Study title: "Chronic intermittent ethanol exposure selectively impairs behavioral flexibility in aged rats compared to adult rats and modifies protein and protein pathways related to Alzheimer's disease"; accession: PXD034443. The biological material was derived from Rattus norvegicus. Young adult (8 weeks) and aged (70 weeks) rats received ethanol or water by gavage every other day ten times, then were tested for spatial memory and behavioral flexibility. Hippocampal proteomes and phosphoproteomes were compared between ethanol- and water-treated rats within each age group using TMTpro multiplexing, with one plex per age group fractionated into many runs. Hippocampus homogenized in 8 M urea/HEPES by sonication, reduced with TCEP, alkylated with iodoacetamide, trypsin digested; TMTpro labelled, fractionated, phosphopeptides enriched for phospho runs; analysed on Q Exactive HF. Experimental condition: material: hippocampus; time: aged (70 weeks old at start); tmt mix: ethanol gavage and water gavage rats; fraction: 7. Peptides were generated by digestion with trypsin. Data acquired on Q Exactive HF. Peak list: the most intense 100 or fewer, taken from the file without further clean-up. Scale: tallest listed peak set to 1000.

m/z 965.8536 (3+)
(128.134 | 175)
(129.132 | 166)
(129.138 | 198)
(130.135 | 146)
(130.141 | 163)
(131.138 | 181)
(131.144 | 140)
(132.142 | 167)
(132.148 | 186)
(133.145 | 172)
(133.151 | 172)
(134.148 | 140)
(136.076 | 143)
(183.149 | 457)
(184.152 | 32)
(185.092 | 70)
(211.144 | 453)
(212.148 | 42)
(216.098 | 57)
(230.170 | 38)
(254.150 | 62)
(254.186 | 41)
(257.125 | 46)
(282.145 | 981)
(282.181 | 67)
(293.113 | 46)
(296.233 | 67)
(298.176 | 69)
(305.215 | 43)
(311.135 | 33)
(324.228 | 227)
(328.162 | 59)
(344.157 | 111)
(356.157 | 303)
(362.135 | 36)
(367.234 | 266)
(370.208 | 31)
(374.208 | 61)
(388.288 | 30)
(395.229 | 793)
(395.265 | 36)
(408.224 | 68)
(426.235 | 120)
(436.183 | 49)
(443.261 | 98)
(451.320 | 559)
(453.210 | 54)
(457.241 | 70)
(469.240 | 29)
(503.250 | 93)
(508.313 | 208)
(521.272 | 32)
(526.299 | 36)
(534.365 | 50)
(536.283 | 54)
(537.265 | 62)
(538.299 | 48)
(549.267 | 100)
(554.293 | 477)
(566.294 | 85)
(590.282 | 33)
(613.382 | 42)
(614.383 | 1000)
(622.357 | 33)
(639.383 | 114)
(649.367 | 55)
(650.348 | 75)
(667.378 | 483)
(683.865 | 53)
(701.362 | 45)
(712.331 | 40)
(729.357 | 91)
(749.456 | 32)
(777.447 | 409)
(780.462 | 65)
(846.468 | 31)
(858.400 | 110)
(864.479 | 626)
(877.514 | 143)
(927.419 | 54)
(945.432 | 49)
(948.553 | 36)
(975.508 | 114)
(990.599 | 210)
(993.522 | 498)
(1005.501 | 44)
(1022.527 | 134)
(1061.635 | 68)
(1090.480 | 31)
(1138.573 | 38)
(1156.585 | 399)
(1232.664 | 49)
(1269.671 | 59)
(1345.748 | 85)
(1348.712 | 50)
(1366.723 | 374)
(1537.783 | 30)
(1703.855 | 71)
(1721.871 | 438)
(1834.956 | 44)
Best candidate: [Acetyl]-AAPLLPLSQQIPSGNPLYESYYK[TMTpro]
Confidence in the match: 0.99
Lower-ranked matches: none close
Molecular formula: C129[13C]7H208N28[15N]2O39
Calculated monoisotopic mass: 2894.5391 Da
Mass error: -0.0 ppm
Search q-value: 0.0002
Protein match: Epidermal growth factor receptor substrate 15-like 1 (Eps15l1, A0A8I6A726)
Protein positions: 2-24
Species: Rattus norvegicus
Neutral mass: 2894.539 Da
Peak labels: reporter at 128.13; reporter at 129.13; reporter at 129.14; reporter at 130.14; reporter at 130.14; reporter at 131.14; reporter at 131.14; reporter at 132.14; reporter at 132.15; reporter at 133.15; reporter at 133.15; reporter at 134.15; imm(Y) at 136.08; PL-CO internal at 183.15; PL-CO internal 13C at 184.15; b2 at 185.09; PL internal at 211.14; PL internal 13C at 212.15; SQ internal at 216.10; a3 at 254.15; QQ internal at 257.13; b3 at 282.15; APL internal at 282.18; YE internal at 293.11; PLS internal at 298.18; tag ion at 305.22; PLL internal at 324.23; SQQ internal at 344.16; PSGN internal at 356.16; a4 at 367.23; QQI internal at 370.21; PLY internal at 374.21; b4 at 395.23; APLL internal at 395.27; PLSQ internal at 426.24; y1 at 451.32; PSGNP internal at 453.21; LSQQ internal at 457.24; PLYE internal at 503.25; b5 at 508.31; PLLPL internal at 534.37; PLSQQ internal at 554.29; PSGNPL internal at 566.29; PLYES internal at 590.28; y2 at 614.38; PLSQQI internal at 667.38; y8²⁺ at 683.87; y3 at 777.45; y4-H2O at 846.47; y4 at 864.48; y5-H2O at 975.51; y5 at 993.52; y6-H2O at 1138.57; y6 at 1156.59; y7 at 1269.67; y8-H2O at 1348.71; y8 at 1366.72; y10 at 1537.78; y12-H2O at 1703.86; y12 at 1721.87; y13 at 1834.96